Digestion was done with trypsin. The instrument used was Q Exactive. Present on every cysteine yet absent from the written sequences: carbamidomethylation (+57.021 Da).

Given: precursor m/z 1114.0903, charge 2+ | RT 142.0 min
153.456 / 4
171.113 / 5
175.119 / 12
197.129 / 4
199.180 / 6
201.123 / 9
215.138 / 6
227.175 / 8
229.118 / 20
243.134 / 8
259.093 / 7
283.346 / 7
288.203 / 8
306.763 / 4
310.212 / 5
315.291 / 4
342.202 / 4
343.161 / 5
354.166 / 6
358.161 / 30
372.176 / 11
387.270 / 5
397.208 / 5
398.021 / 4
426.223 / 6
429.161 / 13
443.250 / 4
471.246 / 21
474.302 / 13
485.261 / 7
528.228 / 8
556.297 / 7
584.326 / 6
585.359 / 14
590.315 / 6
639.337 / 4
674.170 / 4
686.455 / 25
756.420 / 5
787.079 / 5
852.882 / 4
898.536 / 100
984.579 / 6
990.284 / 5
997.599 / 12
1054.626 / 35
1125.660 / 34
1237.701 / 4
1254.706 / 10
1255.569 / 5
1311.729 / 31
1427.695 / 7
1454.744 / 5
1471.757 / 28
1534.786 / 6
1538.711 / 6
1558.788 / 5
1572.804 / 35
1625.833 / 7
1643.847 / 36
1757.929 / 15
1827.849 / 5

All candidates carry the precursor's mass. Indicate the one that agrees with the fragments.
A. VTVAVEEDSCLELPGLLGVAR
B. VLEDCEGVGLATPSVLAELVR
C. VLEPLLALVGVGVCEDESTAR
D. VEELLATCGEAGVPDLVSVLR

Choose D, VEELLATCGEAGVPDLVSVLR.

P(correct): 99%
Fragment assignments:
175.119	y1
197.129	internal VP
199.180	internal LL-CO
201.123	a2
215.138	internal EL-CO
227.175	internal LL
229.118	b2
243.134	internal EL
259.093	internal EE
288.203	y2
354.166	internal EEL-H2O
358.161	b3
372.176	internal EEL
387.270	y3
443.250	a4
471.246	b4
474.302	y4
485.261	internal EELL
584.326	b5
686.455	y6
756.420	b7
898.536	y8
997.599	y9
1054.626	y10
1125.660	y11
1254.706	y12
1311.729	y13
1471.757	y14
1572.804	y15
1625.833	y16-H2O
1643.847	y16